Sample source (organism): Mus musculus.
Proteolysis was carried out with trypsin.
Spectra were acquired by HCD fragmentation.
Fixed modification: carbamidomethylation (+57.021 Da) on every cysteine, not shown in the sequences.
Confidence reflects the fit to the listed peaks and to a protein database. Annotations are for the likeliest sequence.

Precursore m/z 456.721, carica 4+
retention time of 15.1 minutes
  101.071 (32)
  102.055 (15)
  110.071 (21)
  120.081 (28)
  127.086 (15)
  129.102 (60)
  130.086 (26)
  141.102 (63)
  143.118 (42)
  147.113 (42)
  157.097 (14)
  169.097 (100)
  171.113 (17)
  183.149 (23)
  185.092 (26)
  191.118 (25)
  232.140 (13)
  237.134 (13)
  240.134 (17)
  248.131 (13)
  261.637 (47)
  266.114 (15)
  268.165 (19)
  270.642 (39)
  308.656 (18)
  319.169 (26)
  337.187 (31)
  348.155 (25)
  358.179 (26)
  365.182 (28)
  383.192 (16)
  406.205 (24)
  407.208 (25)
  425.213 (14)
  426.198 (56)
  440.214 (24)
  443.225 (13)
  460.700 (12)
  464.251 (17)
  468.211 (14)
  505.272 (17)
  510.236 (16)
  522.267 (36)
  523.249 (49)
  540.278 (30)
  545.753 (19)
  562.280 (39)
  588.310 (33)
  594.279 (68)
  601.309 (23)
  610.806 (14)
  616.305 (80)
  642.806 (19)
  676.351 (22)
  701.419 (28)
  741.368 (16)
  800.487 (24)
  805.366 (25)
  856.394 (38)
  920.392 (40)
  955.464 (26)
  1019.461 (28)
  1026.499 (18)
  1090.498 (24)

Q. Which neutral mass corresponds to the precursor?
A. A neutral mass of 1822.855 Da follows from (m/z − 1.00728) × 4.

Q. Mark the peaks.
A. 101.071 -> a1, 102.055 -> immonium E, 110.071 -> immonium H, 120.081 -> b2-18(2+), 129.102 -> y1-18, 130.086 -> y1-17, 141.102 -> internal PA-28, 143.118 -> internal AV-28, 147.113 -> y1, 169.097 -> internal PA, 171.113 -> internal AV, 185.092 -> b3-17(2+), 237.134 -> internal HV, 240.134 -> b2-17, 261.637 -> b5-18(2+), 268.165 -> internal PAV, 270.642 -> b5(2+), 319.169 -> b6(2+), 348.155 -> y2-17, 365.182 -> y2, 383.192 -> internal PAVD, 425.213 -> b4-18, 426.198 -> b4-17, 440.214 -> internal PAVDG, 443.225 -> b4, 460.700 -> y7(2+), 464.251 -> y3, 510.236 -> y8(2+), 522.267 -> b5-18, 523.249 -> y14(3+), 540.278 -> b5, 545.753 -> y9(2+), 562.280 -> y10-64(2+), 594.279 -> y10(2+), 601.309 -> y4, 610.806 -> y11-64(2+), 642.806 -> y11(2+), 741.368 -> y6-64, 805.366 -> y6, 856.394 -> y7-64, 920.392 -> y7, 955.464 -> y8-64, 1019.461 -> y8, 1026.499 -> y9-64, 1090.498 -> y9

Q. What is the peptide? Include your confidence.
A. {"QKEGPPPAVDGM(+15.99)HVW(+31.99)K": 0.90}

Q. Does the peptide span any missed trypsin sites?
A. 1 missed: after K2.